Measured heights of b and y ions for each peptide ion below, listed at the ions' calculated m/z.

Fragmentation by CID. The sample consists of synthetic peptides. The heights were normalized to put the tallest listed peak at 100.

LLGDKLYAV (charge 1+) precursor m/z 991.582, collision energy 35
284.197: 1 (b3)
352.187: 1 (y3)
399.224: 5 (b4)
465.271: 1 (y4)
527.319: 15 (b5)
593.366: 8 (y5)
640.403: 39 (b6)
708.393: 2 (y6)
765.414: 11 (y7)
803.466: 85 (b7)
874.503: 100 (b8)
878.498: 1 (y8)

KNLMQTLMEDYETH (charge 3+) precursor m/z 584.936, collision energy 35
243.145: 2 (b2)
244.138: 2 (b4++)
257.124: 10 (y2)
275.119: 2 (y4++)
308.168: 2 (b5++)
332.632: 2 (y5++)
356.229: 6 (b3)
358.692: 10 (b6++)
386.167: 14 (y3)
397.154: 18 (y6++)
415.234: 30 (b7++)
462.674: 52 (y7++)
480.754: 31 (b8++)
487.270: 13 (b4)
519.216: 23 (y8++)
545.275: 51 (b9++)
549.230: 31 (y4)
569.740: 9 (y9++)
602.789: 18 (b10++)
615.328: 13 (b5)
633.769: 9 (y10++)
664.257: 59 (y5)
684.320: 23 (b11++)
699.289: 14 (y11++)
716.376: 34 (b6)
748.842: 12 (b12++)
755.831: 4 (y12++)
793.300: 93 (y6)
799.365: 6 (b13++)
829.460: 55 (b7)
924.340: 100 (y7)
960.501: 15 (b8)
1037.424: 5 (y8)
1089.543: 1 (b9)
1138.472: 2 (y9)
1204.570: 1 (b10)
1266.531: 1 (y10)

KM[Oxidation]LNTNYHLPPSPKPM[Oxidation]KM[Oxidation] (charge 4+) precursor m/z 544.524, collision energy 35
166.053: 4 (y1)
195.114: 1 (b3++)
221.095: 1 (y3++)
222.782: 1 (y5+++)
252.136: 1 (b4++)
255.133: 1 (y6+++)
269.622: 2 (y4++)
276.138: 1 (b2)
284.144: 1 (y7+++)
294.148: 2 (y2)
316.494: 1 (y8+++)
333.669: 1 (y5++)
340.164: 1 (b8+++)
348.845: 1 (y9+++)
359.681: 1 (b6++)
377.859: 1 (b9+++)
382.196: 6 (y6++)
386.540: 1 (y10+++)
389.222: 1 (b3)
410.210: 2 (b10+++)
425.712: 1 (y7++)
432.226: 12 (y11+++)
441.184: 4 (y3)
441.213: 4 (b7++)
442.561: 2 (b11+++)
471.571: 2 (b12+++)
474.238: 11 (y8++)
486.581: 3 (y12+++)
503.922: 5 (b13+++)
509.742: 30 (b8++)
522.764: 100 (y9++)
524.595: 97 (y13+++)
538.236: 25 (y4)
558.278: 8 (y14+++)
566.284: 29 (b9++)
579.307: 15 (y10++)
604.312: 3 (b5)
614.811: 7 (b10++)
633.987: 11 (y16+++)
647.836: 10 (y11++)
663.337: 3 (b11++)
666.331: 2 (y5)
670.682: 16 (b17+++)
682.998: 26 (y17+++)
706.853: 13 (b12++)
718.355: 6 (b6)
729.368: 3 (y12++)
755.380: 1 (b13++)
763.384: 3 (y6)
786.389: 2 (y13++)
819.427: 2 (b14++)
850.416: 1 (y7)
867.953: 1 (b15++)
881.419: 7 (b7)
893.934: 5 (y15++)
941.471: 2 (b16++)
947.469: 3 (y8)
950.476: 1 (y16++)
1005.519: 1 (b17++)
1018.477: 1 (b8)
1023.994: 1 (y17++)
1044.522: 3 (y9)
1131.562: 7 (b9)
1157.606: 1 (y10)
1228.614: 1 (b10)

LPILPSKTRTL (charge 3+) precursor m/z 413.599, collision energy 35
132.102: 2 (y1)
195.129: 1 (y3++)
211.144: 6 (b2)
233.150: 19 (y2)
245.653: 1 (y4++)
324.228: 3 (b3)
353.216: 1 (y6++)
375.250: 2 (b7++)
389.251: 2 (y3)
401.743: 15 (y7++)
437.312: 1 (b4)
458.285: 9 (y8++)
490.298: 93 (y4)
503.824: 1 (b9++)
514.827: 54 (y9++)
534.365: 1 (b5)
554.348: 13 (b10++)
563.353: 100 (y10++)
618.393: 1 (y5)
621.397: 1 (b6)
705.425: 1 (y6)
802.478: 2 (y7)
915.562: 1 (y8)

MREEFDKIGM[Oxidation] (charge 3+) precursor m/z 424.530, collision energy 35
166.053: 10 (y1)
209.099: 1 (b3++)
223.075: 16 (y2)
232.631: 1 (y4++)
273.621: 18 (b4++)
288.149: 8 (b2)
290.144: 8 (y5++)
336.159: 19 (y3)
347.155: 40 (b5++)
363.678: 37 (y6++)
404.668: 24 (b6++)
417.191: 3 (b3)
428.199: 1 (y7++)
464.254: 31 (y4)
468.716: 5 (b7++)
492.721: 2 (y8++)
525.258: 16 (b8++)
546.234: 50 (b4)
553.769: 24 (b9++)
570.771: 28 (y9++)
579.281: 100 (y5)
693.302: 9 (b5)
726.349: 13 (y6)
808.329: 6 (b6)
855.392: 1 (y7)
936.424: 2 (b7)
984.434: 1 (y8)

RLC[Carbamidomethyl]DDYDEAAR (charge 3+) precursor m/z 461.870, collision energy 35
159.100: 1 (y3++)
175.119: 9 (y1)
215.615: 1 (b3++)
223.622: 6 (y4++)
246.156: 27 (y2)
270.192: 9 (b2)
273.129: 1 (b4++)
281.135: 31 (y5++)
317.193: 66 (y3)
330.642: 15 (b5++)
362.667: 25 (y6++)
412.174: 54 (b6++)
430.223: 26 (b3)
446.236: 54 (y4)
469.687: 13 (b7++)
477.694: 3 (y8++)
534.209: 55 (b8++)
545.250: 6 (b4)
557.709: 2 (y9++)
561.263: 100 (y5)
569.727: 33 (b9++)
605.246: 10 (b10++)
614.251: 3 (y10++)
660.277: 59 (b5)
724.326: 10 (y6)
823.340: 21 (b6)
839.353: 1 (y7)
938.367: 4 (b7)
954.380: 1 (y8)
1067.410: 1 (b8)

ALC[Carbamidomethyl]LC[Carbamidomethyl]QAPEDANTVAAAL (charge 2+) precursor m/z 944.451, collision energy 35
274.176: 1 (y3)
345.159: 11 (b3)
345.213: 11 (y4)
444.282: 2 (y5)
458.243: 4 (b4)
545.329: 2 (y6)
618.274: 6 (b5)
659.372: 3 (y7)
730.409: 3 (y8)
746.332: 27 (b6)
817.370: 100 (b7)
845.436: 6 (y9)
914.422: 4 (b8)
974.479: 2 (y10)
1043.465: 10 (b9)
1071.532: 86 (y11)
1142.569: 18 (y12)
1158.492: 4 (b10)
1229.529: 9 (b11)
1270.627: 3 (y13)
1343.572: 6 (b12)
1430.658: 6 (y14)
1444.620: 5 (b13)
1543.688: 33 (b14)
1543.742: 33 (y15)
1614.725: 9 (b15)
1685.762: 1 (b16)

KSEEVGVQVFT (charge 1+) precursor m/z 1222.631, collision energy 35
345.177: 1 (b3)
366.202: 1 (y3)
474.219: 2 (b4)
494.261: 1 (y4)
573.288: 16 (b5)
593.329: 1 (y5)
630.309: 7 (b6)
650.351: 1 (y6)
729.378: 39 (b7)
749.419: 5 (y7)
857.436: 28 (b8)
878.462: 2 (y8)
956.505: 88 (b9)
1007.504: 1 (y9)
1094.536: 2 (y10)
1103.573: 100 (b10)

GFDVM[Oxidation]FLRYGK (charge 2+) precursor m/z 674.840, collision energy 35
204.134: 5 (y2)
205.097: 6 (b2)
320.124: 51 (b3)
367.198: 36 (y3)
392.229: 8 (y6++)
419.193: 13 (b4)
465.747: 19 (y7++)
515.281: 100 (y8++)
523.299: 67 (y4)
566.228: 9 (b5)
572.795: 58 (y9++)
573.276: 33 (b9++)
601.787: 20 (b10++)
636.383: 43 (y5)
646.329: 50 (y10++)
713.296: 7 (b6)
783.451: 73 (y6)
826.380: 20 (b7)
930.487: 75 (y7)
982.482: 58 (b8)
1029.555: 16 (y8)
1144.582: 11 (y9)
1145.545: 31 (b9)
1202.566: 40 (b10)